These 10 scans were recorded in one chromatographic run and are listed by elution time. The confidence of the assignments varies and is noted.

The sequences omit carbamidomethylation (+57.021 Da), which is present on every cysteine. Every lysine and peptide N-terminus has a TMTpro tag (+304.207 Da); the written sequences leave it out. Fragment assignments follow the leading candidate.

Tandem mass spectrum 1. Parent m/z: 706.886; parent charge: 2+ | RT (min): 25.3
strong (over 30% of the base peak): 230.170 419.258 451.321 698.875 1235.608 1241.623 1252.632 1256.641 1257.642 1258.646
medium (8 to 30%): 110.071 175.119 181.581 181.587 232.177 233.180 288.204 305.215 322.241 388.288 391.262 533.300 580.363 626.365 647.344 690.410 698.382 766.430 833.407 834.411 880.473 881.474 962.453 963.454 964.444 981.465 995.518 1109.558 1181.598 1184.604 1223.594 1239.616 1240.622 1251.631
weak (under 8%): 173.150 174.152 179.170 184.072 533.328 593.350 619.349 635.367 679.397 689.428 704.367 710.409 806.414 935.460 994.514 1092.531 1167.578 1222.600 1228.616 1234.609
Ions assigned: y1 +K at 451.321; y2 +E at 580.363; y4 +GE at 766.430; y5 +N at 880.473; y6 +N at 994.514; b1 +N at 419.258; b2 +N at 533.300; b3 +N at 647.344; b4 +G at 704.367; b5 +E at 833.407; b6 +E at 962.453; a1 at 391.262; a3 at 619.349; whole tag at 305.215
Hits: {"NNNGEEK": "85%"}
Calculated mass: 1411.7553 Da; Observed mass: 1411.757 Da

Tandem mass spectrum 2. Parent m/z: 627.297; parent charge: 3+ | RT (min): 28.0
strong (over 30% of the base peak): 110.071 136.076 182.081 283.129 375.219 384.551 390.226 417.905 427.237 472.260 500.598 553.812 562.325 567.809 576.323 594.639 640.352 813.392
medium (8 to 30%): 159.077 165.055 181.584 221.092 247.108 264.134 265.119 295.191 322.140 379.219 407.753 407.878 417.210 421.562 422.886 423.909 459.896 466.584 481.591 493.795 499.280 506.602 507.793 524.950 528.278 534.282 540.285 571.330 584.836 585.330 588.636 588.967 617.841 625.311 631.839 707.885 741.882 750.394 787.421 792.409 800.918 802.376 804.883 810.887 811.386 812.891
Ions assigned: y1 +Y at 182.081; y2 +T at 283.129; b2 2+ +QR at 295.191; b7 2+ at 625.311; y2-H2O at 265.119; y3-H2O at 322.140; b4-H3PO4 2+ at 407.753; b6-H3PO4 2+ at 507.793; b7-H3PO4 2+ at 576.323; b8-H3PO4 2+ at 640.352; b10-H3PO4 2+ at 750.394; b11-H3PO4 2+ at 800.918; precursor-H3PO4 3+ at 594.639; Imm-H at 110.071; Imm-Y at 136.076
Hits: {"QRS[Phospho]REAHQYGTY": "99%"}
Calculated mass: 1878.8699 Da; Observed mass: 1878.869 Da

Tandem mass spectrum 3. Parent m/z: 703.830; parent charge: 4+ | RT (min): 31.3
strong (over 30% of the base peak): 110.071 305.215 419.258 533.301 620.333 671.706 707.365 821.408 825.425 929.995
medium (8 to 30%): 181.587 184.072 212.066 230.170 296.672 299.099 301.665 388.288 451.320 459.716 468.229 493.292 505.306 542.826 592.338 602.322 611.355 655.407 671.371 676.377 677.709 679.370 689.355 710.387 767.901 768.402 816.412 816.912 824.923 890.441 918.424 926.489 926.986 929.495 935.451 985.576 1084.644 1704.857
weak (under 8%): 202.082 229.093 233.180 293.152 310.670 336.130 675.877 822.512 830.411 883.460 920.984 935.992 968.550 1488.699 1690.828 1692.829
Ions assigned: y1 +K at 451.320; y4 +TNR at 822.512; y5 +Y at 985.576; y5 2+ at 493.292; y6 +V at 1084.644; y6 2+ at 542.826; y7 2+ +H at 611.355; y8 2+ +E at 675.877; b1 +N at 419.258; b2 +N at 533.301; b3 +S at 620.333; b4 +S at 707.365; b5 +N at 821.408; b6 +N at 935.451; y5-NH3 at 968.550; y9-H3PO4 2+ at 710.387; y10-H3PO4 2+ at 767.901; y11-H3PO4 2+ at 824.923; y12-H3PO4 2+ at 890.441; b3-H2O at 602.322; b4-H2O at 689.355; b6-NH3 at 918.424; a2 at 505.306; a3 at 592.338; a4 at 679.370; internal NS-H2O at 184.072; internal NS at 202.082; internal NN at 229.093; Imm-H at 110.071; whole tag at 305.215; y8 2+ isotope at 676.377; y10-H3PO4 2+ isotope at 768.402; y11-H3PO4 2+ isotope at 825.425
Hits: {"NNSSNNMNDS[Phospho]EHVYTNRK": "99%"}
Calculated mass: 2811.2893 Da; Observed mass: 2811.291 Da

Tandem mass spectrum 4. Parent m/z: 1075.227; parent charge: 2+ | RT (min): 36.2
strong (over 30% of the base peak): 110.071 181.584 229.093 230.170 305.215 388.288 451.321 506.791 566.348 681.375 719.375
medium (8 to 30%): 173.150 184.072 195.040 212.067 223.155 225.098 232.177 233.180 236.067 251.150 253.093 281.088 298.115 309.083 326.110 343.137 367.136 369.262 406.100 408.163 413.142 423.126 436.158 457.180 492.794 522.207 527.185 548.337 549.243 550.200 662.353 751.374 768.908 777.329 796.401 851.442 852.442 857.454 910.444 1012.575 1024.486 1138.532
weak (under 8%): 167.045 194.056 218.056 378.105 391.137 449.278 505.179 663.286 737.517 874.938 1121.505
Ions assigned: no ion series assigned
Hits: unidentified
Observed mass: 2148.439 Da

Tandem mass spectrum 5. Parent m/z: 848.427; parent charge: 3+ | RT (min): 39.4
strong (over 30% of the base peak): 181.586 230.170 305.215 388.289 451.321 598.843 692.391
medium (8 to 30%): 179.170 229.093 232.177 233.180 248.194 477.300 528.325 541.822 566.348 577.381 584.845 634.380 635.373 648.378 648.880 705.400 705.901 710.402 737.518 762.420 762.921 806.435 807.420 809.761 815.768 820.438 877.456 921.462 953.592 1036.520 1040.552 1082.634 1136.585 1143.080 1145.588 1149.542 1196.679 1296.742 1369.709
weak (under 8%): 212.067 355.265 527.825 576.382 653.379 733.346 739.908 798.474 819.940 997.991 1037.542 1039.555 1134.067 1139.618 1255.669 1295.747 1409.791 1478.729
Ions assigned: y1 +K at 451.321; b1 +K at 737.518; b3 +TD at 953.592; b3 2+ at 477.300; b13-H3PO4 2+ at 997.991; precursor-H3PO4 3+ at 815.768; whole tag at 305.215
Hits: {"KTDNNNNNSS[Phospho]SNNK": "15%", "KTDNNNNNS[Phospho]SSNNK": "15%", "KTDNNNNNSSS[Phospho]NNK": "10%"}
These differ only in where the modification sits.
Observed mass: 2542.259 Da

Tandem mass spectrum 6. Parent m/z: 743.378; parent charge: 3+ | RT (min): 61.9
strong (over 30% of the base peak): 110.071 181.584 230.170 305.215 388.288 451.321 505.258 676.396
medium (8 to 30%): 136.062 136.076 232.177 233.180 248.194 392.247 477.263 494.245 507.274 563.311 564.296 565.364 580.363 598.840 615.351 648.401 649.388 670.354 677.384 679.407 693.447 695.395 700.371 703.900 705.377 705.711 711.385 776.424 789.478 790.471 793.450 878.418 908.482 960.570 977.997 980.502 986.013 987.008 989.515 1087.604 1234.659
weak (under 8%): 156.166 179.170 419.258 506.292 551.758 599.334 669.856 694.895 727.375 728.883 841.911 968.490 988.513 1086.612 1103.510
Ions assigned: y1 +K at 451.321; y2 +N at 565.364; y3 +N at 679.407; y4 +N at 793.450; b1 +S at 392.247; b2 +N at 506.292; b3 +G at 563.311; b4 +I at 676.396; b5 +L at 789.478; y4-NH3 at 776.424; b8-H3PO4 at 1086.612; a4 at 648.401; Imm-H at 110.071; whole tag at 305.215
Hits: {"SNGILLS[Phospho]DHNNNNK": "90%"}
Calculated mass: 2227.1244 Da; Observed mass: 2227.112 Da

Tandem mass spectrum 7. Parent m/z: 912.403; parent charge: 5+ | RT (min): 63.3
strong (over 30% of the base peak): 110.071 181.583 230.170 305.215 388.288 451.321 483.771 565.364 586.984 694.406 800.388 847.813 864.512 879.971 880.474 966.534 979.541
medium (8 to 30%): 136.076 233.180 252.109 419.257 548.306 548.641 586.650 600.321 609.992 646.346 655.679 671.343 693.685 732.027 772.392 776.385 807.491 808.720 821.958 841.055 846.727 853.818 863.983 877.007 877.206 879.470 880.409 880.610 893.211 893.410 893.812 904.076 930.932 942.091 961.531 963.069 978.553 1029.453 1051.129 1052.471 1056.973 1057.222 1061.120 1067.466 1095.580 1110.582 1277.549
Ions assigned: y1 +K at 451.321; y2 +N at 565.364; y3 +E at 694.406; y4 +I at 807.491; y5 +G at 864.512; y6 +N at 978.553; b5 at 966.534; b5 2+ at 483.771; b6 +E at 1095.580; b8 2+ +KD at 821.958; b8 3+ at 548.306; b9 2+ +D at 879.470; b9 3+ at 586.650; y6-NH3 at 961.531; internal NH at 252.109; Imm-H at 110.071; Imm-Y at 136.076; whole tag at 305.215; b8 3+ isotope at 548.641; b9 3+ isotope at 586.984; b9 2+ isotope at 879.971; b9 2+ 2nd isotope at 880.474
Hits: {"RNIYDEKDDS[Phospho]HDDNDDGDNM[Oxidation]ENHMNGIENK": "50%", "RNIYDEKDDS[Phospho]HDDNDDGDNMENHM[Oxidation]NGIENK": "40%"}
These differ only in where the modification sits.
Observed mass: 4556.979 Da

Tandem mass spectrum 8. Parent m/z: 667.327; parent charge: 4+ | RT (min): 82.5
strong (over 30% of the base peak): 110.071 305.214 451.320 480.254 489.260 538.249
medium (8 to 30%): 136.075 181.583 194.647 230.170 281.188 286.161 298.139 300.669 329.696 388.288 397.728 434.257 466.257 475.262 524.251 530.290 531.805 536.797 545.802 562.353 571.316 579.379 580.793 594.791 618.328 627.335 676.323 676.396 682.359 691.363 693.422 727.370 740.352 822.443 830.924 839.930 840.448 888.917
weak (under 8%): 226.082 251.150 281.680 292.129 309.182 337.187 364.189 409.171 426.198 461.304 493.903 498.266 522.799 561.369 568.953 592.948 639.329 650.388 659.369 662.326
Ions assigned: y1 +K at 451.320; y2 +Q at 579.379; y3 +N at 693.422; b1 +E at 434.257; b2 +H at 571.316; b2 2+ at 286.161; b6 2+ at 538.249; b7 2+ +L at 594.791; b8 2+ +Y at 676.323; b9 2+ +Q at 740.352; b9 3+ at 493.903; y2-H2O at 561.369; y2-NH3 at 562.353; y2-NH3 2+ at 281.680; y3-NH3 at 676.396; b4-H3PO4 at 727.370; b4-H3PO4 2+ at 364.189; b5-H3PO4 at 840.448; b6-H3PO4 2+ at 489.260; b7-H3PO4 2+ at 545.802; b8-H3PO4 2+ at 627.335; b9-H3PO4 2+ at 691.363; b12-H3PO4 2+ at 888.917; internal IH at 251.150; internal YQ at 292.129; Imm-H at 110.071; Imm-Y at 136.075; whole tag at 305.214
Hits: {"EHSS[Phospho]IHLYQLS[Phospho]DVNQK": "55%", "EHS[Phospho]SIHLYQLS[Phospho]DVNQK": "45%"}
These differ only in where the modification sits.
Observed mass: 2665.279 Da

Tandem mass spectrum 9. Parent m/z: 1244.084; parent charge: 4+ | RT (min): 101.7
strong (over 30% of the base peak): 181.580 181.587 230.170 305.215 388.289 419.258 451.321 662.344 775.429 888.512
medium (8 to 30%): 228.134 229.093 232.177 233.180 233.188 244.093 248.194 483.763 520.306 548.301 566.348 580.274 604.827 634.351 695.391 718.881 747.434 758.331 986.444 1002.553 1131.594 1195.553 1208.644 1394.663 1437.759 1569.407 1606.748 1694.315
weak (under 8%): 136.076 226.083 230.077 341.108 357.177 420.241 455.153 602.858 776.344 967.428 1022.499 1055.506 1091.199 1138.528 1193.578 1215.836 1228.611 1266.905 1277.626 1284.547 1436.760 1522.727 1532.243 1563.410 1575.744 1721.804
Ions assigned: y1 +K at 451.321; y2 +D at 566.348; y3 +E at 695.391; y5 2+ +RD at 483.763; y7 +LE at 1208.644; y7 2+ at 604.827; y9 +LD at 1436.760; y9 2+ at 718.881; b1 +N at 419.258; b2 +E at 548.301; b3 +N at 662.344; b4 +L at 775.429; b5 +L at 888.512; b6 +N at 1002.553; b7 +E at 1131.594; b8-NH3 at 1228.611; a2 at 520.306; a3 at 634.351; a4 at 747.434; internal EN-H2O at 226.083; internal NL at 228.134; internal NN at 229.093; internal DN at 230.077; internal EN at 244.093; internal ENL at 357.177; whole tag at 305.215; y9 isotope at 1437.759
Hits: {"NENLLNENNMDNINMQEKS[Phospho]ETEEDLDLERDEDK": "60%", "NENLLNENNMDNINMQEKSET[Phospho]EEDLDLERDEDK": "30%"}
These differ only in where the modification sits.
Observed mass: 4972.307 Da

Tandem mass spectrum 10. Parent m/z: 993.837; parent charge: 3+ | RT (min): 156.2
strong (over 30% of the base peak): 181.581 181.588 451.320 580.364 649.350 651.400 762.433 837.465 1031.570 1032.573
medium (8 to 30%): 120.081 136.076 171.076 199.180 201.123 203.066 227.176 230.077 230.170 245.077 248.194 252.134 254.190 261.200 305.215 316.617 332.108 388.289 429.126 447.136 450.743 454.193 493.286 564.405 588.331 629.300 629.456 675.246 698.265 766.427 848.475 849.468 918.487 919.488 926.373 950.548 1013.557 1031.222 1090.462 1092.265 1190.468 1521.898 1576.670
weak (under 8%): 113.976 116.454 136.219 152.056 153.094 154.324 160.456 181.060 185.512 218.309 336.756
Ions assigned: y1 +K at 451.320; y2 +E at 580.364; y3 +A at 651.400; y4 +D at 766.427; y5 +A at 837.465; y6 +L at 950.548; b3 +TQD at 649.350; b4 +I at 762.433; b5 +S at 849.468; b6-H3PO4 at 918.487; b7-H3PO4 at 1031.570; internal SDE at 332.108; internal SDED at 447.136; whole tag at 305.215; b7-H3PO4 isotope at 1032.573
Hits: {"TQDISS[Phospho]ISDEDIDIILADAEK": "90%"}
Calculated mass: 2978.4870 Da; Observed mass: 2978.489 Da

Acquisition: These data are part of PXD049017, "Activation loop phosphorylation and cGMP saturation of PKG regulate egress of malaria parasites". The sample originates from Plasmodium falciparum 3D7. The study examines how stimulation loop phosphorylation (T695) and cGMP binding regulate the Plasmodium falciparum cGMP-dependent protein kinase PKG during egress. Schizonts from a PKG-GFP control line and rapamycin-treated T695A and T695E mutant lines were synchronised with compound 2, released for 15 minutes, and profiled by TMTpro 18-plex phosphoproteomics. All conditions are mixed in each run. The sample: strain: 3D7; material: schizonts; treatment: compound 2 for 2 h then washout for 15 min; extract: phosphopeptides (SMOAC TiO2 and Fe-NTA), high pH reversed-phase fraction; tmt mix: PKG-GFP control, pkg T695A and pkg T695E lines (rapamycin treated), 3 biological x 2 technical replicates; fraction: 4. The proteins had been digested by trypsin. The peptide ions were fragmented by HCD; the mass spectrometer was Orbitrap Eclipse.